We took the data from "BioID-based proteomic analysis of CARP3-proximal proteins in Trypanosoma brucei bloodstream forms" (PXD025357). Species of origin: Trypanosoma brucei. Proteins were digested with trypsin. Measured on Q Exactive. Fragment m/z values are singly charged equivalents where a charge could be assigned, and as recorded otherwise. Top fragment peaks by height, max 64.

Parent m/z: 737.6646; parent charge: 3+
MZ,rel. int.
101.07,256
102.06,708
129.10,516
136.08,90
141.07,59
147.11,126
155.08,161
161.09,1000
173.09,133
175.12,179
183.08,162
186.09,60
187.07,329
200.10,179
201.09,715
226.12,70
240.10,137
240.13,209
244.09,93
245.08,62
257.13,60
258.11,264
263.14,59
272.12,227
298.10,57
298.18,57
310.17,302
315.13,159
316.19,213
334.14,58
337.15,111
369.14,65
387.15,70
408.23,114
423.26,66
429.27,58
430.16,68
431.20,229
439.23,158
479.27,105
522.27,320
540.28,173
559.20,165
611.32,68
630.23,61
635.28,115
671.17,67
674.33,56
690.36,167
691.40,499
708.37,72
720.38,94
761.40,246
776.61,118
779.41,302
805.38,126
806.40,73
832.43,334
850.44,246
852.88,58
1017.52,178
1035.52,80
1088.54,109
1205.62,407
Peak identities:
- y2, 161.09
- b2, 244.09
- b5, 540.28
- b7, 708.37
- b8, 779.41
- b9, 850.44
- b11, 1035.52
- y3-H2O, 272.12
- b4-H2O^2+, 226.12
- b5-H2O, 522.27
- b7-H2O, 690.36
- b8-H2O, 761.40
- b9-H2O, 832.43
- b11-H2O, 1017.52
- b12-H2O, 1088.54
- b18-NH3^2+, 852.88
- a1, 102.06
- internal GAA, 200.10
- internal APA, 240.13
- internal AQG, 257.13
- internal AAD, 258.11
- internal EQG, 315.13
- internal GEAE, 387.15
- internal PAPAA, 408.23
- internal DEQG, 430.16
- internal PAAAQ, 439.23
- internal PAPAAA, 479.27
- Imm-Q, 101.07
Candidates, best first:
1. ENKPAPAAAQGAADDEQGEAEAA: high, 90%
Mods: none | Chemical formula: C89H139N27O39 | Monoisotopic mass: 2209.9723 Da | Mass error: -0.2 ppm | Bond coverage: 7 of 22 | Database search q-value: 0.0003 | From protein: T-complex protein 1 subunit gamma (Tb08.28L1.90, Q57YZ8) | Protein positions: 534-556 | Measured neutral mass: 2209.972 Da